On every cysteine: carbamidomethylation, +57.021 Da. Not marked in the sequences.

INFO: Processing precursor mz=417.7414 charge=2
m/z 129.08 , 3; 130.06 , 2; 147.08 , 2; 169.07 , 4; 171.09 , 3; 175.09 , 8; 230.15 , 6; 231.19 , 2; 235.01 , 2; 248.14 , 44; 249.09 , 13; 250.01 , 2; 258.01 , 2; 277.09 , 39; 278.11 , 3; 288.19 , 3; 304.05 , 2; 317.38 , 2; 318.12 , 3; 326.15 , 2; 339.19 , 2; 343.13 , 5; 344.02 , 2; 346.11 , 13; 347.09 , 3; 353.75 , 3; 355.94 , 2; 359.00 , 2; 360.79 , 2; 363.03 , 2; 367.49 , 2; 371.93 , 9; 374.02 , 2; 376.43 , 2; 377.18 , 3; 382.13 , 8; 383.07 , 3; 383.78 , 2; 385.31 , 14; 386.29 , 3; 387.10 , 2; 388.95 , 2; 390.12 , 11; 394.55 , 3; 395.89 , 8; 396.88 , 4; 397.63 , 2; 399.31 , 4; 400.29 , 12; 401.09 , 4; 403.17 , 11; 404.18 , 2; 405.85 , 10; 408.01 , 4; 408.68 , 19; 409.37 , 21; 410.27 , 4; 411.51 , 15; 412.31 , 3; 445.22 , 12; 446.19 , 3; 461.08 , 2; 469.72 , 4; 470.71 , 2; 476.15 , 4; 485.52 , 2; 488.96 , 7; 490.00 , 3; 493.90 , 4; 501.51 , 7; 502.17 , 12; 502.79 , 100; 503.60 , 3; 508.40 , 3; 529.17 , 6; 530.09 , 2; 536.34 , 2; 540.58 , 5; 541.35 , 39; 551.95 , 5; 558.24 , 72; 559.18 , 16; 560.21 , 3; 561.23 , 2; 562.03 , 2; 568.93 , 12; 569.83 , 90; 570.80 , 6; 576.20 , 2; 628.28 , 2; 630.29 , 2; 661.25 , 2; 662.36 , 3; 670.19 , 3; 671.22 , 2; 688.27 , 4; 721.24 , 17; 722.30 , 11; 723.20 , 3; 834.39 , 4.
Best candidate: IM[Dioxidation]LVAQK 0.90
Molecular formula: C36H67N9O11S; Theoretical neutral mass: 833.4681 Da; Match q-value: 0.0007; Protein match: Lon protease (lon, P0A9M0); Organism: Escherichia coli; Precursor neutral mass: 833.468 Da; Order not shown by the fragments: A5-Q6
Ions assigned: 147.08: y1, 346.11: y3, 445.22: y4, 558.24: y5, 721.24: y6, 277.09: b2, 390.12: b3, 688.27: b6, 670.19: b6-18, 408.68: precursor-18^2+, 446.19: y4 M+1, 559.18: y5 M+1

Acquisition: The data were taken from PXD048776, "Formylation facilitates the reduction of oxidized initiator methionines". Sample from Escherichia coli. Proteolysis: trypsin. For these spectra the fragmentation method was CID. MS2 resolution: low (0.5 m/z tolerance).